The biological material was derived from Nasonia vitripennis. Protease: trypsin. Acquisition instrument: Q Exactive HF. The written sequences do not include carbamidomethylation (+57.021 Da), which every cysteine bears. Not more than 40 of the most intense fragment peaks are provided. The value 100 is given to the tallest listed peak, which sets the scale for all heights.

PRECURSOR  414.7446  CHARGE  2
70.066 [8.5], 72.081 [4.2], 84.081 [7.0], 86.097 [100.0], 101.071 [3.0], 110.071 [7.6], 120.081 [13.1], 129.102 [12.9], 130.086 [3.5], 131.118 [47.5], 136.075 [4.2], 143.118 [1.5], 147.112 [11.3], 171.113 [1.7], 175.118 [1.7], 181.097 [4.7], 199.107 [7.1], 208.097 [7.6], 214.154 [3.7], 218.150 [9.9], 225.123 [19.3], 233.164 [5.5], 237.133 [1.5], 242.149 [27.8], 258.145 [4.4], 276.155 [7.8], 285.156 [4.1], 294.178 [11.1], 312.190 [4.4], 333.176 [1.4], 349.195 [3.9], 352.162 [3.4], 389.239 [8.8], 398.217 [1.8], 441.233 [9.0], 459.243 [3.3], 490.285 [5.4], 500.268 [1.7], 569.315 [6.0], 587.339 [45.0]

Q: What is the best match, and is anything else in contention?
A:
1. LQPTIEK 99%

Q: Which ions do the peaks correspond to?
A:
mz,ion
86.097,imm. L/I
587.339,y5
242.149,b2
225.123,b2-17
129.102,y1-18
147.112,y1
441.233,int. PTIE
389.239,y3
70.066,imm. P
276.155,y2
199.107,int. PT
84.081,imm. K-17
490.285,y4
181.097,int. PT-18
312.190,int. PTI
258.145,y2-18
349.195,y6-18(2+)
214.154,a2
130.086,y1-17
101.071,imm. Q
171.113,int. PT-28
237.133,y4-17(2+)

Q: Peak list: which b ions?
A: b2.

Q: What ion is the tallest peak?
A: The identity of the m/z 86.097 peak is imm. L/I: the immonium ion of leucine or isoleucine.

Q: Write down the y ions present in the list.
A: y1, y2, y3, y4 and y5.